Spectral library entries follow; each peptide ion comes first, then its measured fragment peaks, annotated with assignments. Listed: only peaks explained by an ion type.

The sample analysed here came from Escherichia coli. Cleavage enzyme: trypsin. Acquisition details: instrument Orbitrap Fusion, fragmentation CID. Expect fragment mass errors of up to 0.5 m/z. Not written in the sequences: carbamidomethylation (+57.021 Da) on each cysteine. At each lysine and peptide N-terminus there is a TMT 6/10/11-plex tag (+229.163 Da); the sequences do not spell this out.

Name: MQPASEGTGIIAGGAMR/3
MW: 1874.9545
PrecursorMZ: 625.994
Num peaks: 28
306.2 4 y2
377.1 5 y3
434.2 18 y4
435.2 2 y4 M+1
489.2 8 b2
491.3 57 y5
492.4 6 y5 M+1
516.3 5 b8 2+
535.8 14 b9-H2O 2+
562.3 21 y6
563.2 7 y6 M+1
592.3 23 b10-H2O 2+
601.5 51 b10 2+
649.0 12 b11-H2O 2+
657.9 51 b11 2+
675.3 27 y7
676.5 8 y7 M+1
684.4 11 b12-H2O 2+
693.5 100 b12 2+
721.9 23 b13 2+
744.4 3 b5
750.5 13 b14 2+
758.5 4 y16 2+
786.1 22 b15 2+
788.4 5 y8
845.4 6 y9
873.4 4 b6
1088.4 4 b9
Certainty: secure, 99%

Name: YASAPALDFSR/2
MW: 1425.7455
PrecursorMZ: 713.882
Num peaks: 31
245.1 2 y2-NH3
365.2 5 a1
391.2 2 y3-H2O
392.1 5 y3-NH3
393.2 16 b1
409.2 58 y3
410.3 3 y3 M+1
436.3 4 a2
464.3 16 b2
507.1 3 y4-NH3
524.1 5 y4
551.3 16 b3
594.2 6 a4
604.3 10 b4-H2O
622.3 38 b4
623.1 4 b4 M+1
637.2 5 y5
704.9 23 precursor-H2O 2+
790.4 15 b6
805.4 30 y7
806.6 8 y7 M+1
876.4 12 y8
877.3 3 y8 M+1
903.5 14 b7
963.5 29 y9
964.5 5 y9 M+1
1018.5 100 b8
1019.7 12 b8 M+1
1034.4 40 y10
1165.6 7 b9
1252.6 9 b10
Certainty: secure, 99%